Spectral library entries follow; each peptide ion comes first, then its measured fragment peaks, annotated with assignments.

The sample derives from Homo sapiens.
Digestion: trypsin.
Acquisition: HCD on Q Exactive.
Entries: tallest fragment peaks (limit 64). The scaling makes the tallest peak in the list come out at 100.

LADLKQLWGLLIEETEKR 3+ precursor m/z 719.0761
-----
129.10  16
130.07  13
136.08  14
157.13  16 = a2
159.09  68 = immonium W
173.67  8
175.12  42 = y1
185.13  20 = b2
199.18  17
203.12  23
213.16  21
217.12  20
231.12  18
243.13  19 = internal IE
266.49  8
277.12  18
294.95  16
300.16  17 = b3
303.21  19 = y2
312.23  23
452.74  14 = y7^2
491.17  10
509.28  13 = y8^2
509.99  11
513.29  22 = b9^2
533.31  12 = y4
626.38  12 = b11^2
662.35  39 = y5
669.39  15 = b6
678.93  22
782.47  12 = b7
791.39  100 = y6
904.47  92 = y7
1017.56  67 = y8
1026.59  24
1109.47  14
1138.67  41 = b10
1181.41  11
1187.68  20 = y10
1281.55  11
1723.69  12
2191.02  12
-----
Confidence: 0.99